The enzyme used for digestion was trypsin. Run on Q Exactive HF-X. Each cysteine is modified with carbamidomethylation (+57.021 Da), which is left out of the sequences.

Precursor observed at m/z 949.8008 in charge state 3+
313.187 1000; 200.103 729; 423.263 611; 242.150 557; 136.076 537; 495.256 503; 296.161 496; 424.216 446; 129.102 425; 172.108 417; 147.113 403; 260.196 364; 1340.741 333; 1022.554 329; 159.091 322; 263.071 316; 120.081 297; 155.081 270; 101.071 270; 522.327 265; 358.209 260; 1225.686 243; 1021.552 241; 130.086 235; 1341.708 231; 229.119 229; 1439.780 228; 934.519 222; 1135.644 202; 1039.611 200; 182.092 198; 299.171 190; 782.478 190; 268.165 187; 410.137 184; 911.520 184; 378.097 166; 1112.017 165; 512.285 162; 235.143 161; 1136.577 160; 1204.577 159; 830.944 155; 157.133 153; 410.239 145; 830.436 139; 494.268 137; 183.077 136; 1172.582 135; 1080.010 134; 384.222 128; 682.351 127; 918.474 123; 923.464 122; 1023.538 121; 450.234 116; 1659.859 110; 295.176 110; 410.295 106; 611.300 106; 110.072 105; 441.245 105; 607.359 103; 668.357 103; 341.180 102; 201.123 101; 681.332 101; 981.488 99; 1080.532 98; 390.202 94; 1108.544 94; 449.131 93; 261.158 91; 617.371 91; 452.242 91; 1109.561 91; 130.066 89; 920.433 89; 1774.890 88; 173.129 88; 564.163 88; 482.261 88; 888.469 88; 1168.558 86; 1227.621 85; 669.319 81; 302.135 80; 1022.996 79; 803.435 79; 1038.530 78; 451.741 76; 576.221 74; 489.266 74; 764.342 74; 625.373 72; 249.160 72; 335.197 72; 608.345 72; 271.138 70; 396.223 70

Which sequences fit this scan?
QALQALDM(ox)DADGYVDWKEFLVYLK [0.99]

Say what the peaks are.
147.113 (y1); 260.196 (y2); 423.263 (y3); 522.327 (y4); 782.478 (y6); 911.520 (y7); 1039.611 (y8); 1225.686 (y9); 1340.741 (y10); 1439.780 (y11); 1659.859 (y13); 830.436 (y13²⁺); 1774.890 (y14); 923.464 (y15²⁺); 1112.017 (y18²⁺); 1168.558 (y19²⁺); 200.103 (b2); 313.187 (b3); 441.245 (b4); 512.285 (b5); 625.373 (b6); 129.102 (y1-H2O); 130.086 (y1-NH3); 1080.010 (y18-CH4SO²⁺); 182.092 (b2-H2O); 183.077 (b2-NH3); 295.176 (b3-H2O); 296.161 (b3-NH3); 424.216 (b4-NH3); 494.268 (b5-H2O); 495.256 (b5-NH3); 607.359 (b6-H2O); 608.345 (b6-NH3); 1204.577 (b21-NH3²⁺); 101.071 (a1); 172.108 (a2); 201.123 (internal-LD-CO); 229.119 (internal-LD); 242.150 (internal-LQ); 261.158 (internal-FL); 263.071 (internal-DM(ox)); 378.097 (internal-DM(ox)D); 384.222 (internal-ALQA); 390.202 (internal-EFL); 449.131 (internal-DM(ox)DA); 489.266 (internal-EFLV); 120.081 (immonium F); 136.076 (immonium Y); 159.091 (immonium W); 830.944 (y13²⁺ M+1)

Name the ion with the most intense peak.
m/z 313.187 is assigned as b3, that is, the first 3 residues (QAL), charge 1+.